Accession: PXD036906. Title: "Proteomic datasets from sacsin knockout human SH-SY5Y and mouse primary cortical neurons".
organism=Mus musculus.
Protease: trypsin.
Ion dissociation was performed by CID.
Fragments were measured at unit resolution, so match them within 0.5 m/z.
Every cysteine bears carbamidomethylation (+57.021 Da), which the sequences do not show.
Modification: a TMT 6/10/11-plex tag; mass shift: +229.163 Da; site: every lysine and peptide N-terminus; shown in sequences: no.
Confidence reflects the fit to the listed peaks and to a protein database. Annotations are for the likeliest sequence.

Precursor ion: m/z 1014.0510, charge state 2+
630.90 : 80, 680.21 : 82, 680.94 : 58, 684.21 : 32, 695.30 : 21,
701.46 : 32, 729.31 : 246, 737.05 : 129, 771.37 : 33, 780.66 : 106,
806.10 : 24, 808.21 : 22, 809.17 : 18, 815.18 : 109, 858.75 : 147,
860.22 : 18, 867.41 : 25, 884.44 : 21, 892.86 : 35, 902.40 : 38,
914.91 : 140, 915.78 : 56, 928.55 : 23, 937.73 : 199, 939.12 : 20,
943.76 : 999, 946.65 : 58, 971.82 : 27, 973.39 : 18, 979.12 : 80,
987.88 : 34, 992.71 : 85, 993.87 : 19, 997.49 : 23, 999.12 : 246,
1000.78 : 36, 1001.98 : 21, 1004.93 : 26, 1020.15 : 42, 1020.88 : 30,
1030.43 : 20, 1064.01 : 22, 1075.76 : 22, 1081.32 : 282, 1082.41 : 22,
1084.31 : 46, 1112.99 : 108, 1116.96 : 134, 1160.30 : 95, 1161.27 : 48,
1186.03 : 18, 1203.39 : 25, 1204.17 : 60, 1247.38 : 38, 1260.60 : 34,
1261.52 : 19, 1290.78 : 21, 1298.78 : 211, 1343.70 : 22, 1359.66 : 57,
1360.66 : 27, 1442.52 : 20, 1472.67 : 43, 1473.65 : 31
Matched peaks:
y6: 729.31
y8: 1030.43
y11: 1343.70
b5: 771.37
b6: 884.44
b7: 997.49
b9: 1298.78
b6-NH3: 867.41
Sequence: NQIVSLLWDPVTPCR - good, 90%
Formula: C88[13C]4H148N23[15N]O25S | Error: +0.1 ppm | Matched intensity: 12% | Cleavages seen: 5 of 14 | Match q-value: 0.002 | Measured neutral mass: 2026.087 Da | Order taken from the database: N1-V4, W8-D9, P10-R15